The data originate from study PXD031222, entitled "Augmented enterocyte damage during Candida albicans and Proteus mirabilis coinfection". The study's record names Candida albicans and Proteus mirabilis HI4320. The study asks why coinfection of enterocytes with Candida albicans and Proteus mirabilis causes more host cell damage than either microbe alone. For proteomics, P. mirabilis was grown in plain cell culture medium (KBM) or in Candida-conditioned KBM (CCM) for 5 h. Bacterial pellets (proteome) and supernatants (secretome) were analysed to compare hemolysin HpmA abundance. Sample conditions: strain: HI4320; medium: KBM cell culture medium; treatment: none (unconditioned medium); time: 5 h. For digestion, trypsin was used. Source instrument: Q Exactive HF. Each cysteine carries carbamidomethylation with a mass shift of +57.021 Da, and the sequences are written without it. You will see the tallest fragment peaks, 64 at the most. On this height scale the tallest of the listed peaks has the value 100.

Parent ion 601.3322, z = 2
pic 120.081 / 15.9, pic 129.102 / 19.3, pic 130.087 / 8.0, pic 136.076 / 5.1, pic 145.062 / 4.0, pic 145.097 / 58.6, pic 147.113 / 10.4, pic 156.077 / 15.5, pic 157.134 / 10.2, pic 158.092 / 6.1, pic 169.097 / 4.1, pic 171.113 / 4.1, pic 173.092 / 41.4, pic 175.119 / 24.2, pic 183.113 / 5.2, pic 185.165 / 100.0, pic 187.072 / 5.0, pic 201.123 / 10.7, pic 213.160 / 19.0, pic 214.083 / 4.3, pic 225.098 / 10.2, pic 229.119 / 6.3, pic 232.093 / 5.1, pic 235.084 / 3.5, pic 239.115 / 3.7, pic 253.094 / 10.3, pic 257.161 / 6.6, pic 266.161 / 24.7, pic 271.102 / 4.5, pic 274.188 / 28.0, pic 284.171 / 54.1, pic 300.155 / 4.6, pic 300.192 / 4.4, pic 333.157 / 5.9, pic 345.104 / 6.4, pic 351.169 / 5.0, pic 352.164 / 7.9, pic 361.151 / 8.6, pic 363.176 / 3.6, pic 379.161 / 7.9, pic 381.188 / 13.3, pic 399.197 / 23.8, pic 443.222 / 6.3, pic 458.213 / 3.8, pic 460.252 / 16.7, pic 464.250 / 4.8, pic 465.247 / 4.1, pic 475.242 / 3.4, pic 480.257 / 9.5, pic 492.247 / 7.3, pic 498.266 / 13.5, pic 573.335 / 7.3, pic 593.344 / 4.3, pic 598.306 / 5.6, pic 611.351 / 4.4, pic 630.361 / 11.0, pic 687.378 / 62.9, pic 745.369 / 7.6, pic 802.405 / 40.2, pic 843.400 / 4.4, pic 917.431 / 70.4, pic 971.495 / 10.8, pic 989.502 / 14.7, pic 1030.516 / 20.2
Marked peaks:
120.081  immonium F
129.102  y1-H2O
130.087  y1-NH3
147.113  y1
185.165  a2
213.160  b2
214.083  internal SGS-H2O
232.093  internal SGS
266.161  y2-H2O
284.171  y2
300.192  b3
352.164  internal VN[Deamidated]H
379.161  internal SGSF
381.188  y3-H2O
399.197  y3
443.222  y8-NH3^2+
465.247  internal IVN[Deamidated]H
480.257  y4-H2O
498.266  y4
611.351  y5
971.495  y9-H2O
989.502  y9
Suggested sequence: VISGSFIVN[Deamidated]HK (99%)
Mods: deamidation on N9 | Explained intensity: 40% | Backbone bonds with an ion: 7 of 10 | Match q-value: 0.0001 | Protein match: Alanine--tRNA ligase (alaS, B4EUV7) | Protein positions: 537-547 | Organism: Proteus mirabilis | Neutral mass: 1200.650 Da